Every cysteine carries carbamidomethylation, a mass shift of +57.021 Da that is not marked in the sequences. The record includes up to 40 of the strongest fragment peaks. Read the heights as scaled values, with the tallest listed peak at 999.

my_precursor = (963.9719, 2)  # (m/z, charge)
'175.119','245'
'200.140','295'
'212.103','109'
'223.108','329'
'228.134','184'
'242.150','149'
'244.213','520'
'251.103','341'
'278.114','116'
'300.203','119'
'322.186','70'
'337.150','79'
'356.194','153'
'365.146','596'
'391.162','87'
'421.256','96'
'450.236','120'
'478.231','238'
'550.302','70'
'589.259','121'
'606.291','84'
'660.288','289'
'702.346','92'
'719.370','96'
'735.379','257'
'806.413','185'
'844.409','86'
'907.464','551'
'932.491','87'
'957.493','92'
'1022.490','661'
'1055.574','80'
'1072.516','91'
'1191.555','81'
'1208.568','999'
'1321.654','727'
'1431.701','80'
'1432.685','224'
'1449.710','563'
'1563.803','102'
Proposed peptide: SYNIQLWDTAGQEVFR
Assignment confidence: almost certain
Mods: none
Elemental formula: C87H127N23O27
Monoisotopic mass: 1925.9272 Da
Error: +1.1 ppm
Explained intensity: 82%
Cleavages seen: 13 of 15
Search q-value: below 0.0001
Protein: Rab family GTPase (EHI_082550, A0A8U0WPX8)
Residues: 55-70
Protein's organism: Entamoeba histolytica
Peak annotations: {"y1": 175.119, "internal NI-CO": 200.140, "a2": 223.108, "internal NI": 228.134, "internal IQ": 242.150, "b2": 251.103, "internal YN": 278.114, "y2": 322.186, "a3": 337.150, "internal NIQ": 356.194, "b3": 365.146, "y3": 421.256, "a4": 450.236, "b4": 478.231, "y4": 550.302, "b5-NH3": 589.259, "b5": 606.291, "b6-NH3": 702.346, "b6": 719.370, "y6": 735.379, "y7": 806.413, "y8": 907.464, "y9": 1022.490, "y10": 1208.568, "y11": 1321.654, "y12-H2O": 1431.701, "y12-NH3": 1432.685, "y12": 1449.710}

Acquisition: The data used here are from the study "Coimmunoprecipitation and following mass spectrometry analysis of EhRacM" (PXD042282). The biological source of the sample is Entamoeba histolytica HM-1:IMSS. The sample: strain: HM-1:IMSS; material: trophozoites; genotype: HA-EhRacM overexpression; treatment: DSP crosslinking; medium: BIS medium; extract: anti-HA co-immunoprecipitation eluate. Proteins were digested with trypsin. Spectrometer: Orbitrap Fusion Lumos.